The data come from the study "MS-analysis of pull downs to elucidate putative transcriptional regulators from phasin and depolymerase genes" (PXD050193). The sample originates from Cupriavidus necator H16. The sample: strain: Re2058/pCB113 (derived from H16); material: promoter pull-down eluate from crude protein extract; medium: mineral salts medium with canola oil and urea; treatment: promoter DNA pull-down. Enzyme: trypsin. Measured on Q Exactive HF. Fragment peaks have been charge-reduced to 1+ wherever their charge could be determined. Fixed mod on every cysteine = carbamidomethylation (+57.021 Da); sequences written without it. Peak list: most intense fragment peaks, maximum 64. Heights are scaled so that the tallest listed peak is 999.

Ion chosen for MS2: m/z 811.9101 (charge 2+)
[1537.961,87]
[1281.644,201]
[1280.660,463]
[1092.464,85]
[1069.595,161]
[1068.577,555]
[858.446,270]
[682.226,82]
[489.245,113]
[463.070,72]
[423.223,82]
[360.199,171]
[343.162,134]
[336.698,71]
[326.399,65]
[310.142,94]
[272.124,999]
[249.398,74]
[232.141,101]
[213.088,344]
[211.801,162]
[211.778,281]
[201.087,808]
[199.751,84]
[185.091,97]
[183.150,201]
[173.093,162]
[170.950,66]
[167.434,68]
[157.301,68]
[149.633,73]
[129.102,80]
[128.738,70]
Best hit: AEAAPDPIGQALEGAGR (confidence 0.99)
Error: -0.2 ppm
Intensity explained: 68%
Cleavages seen: 8 of 16
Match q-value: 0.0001
Stretches of unproven order: A1-E2, P5-D6, P7-I8, G9-L12, G14-A15, G16-R17
Explained peaks:
173.093  a2+
185.091  internal-PD-CO
201.087  b2+
213.088  internal-PD
232.141  y2+
272.124  b3+
310.142  internal-PDP
343.162  b4+
360.199  y4+
423.223  internal-PDPI
489.245  y5+
858.446  y9+
1068.577  y11+
1280.660  y13+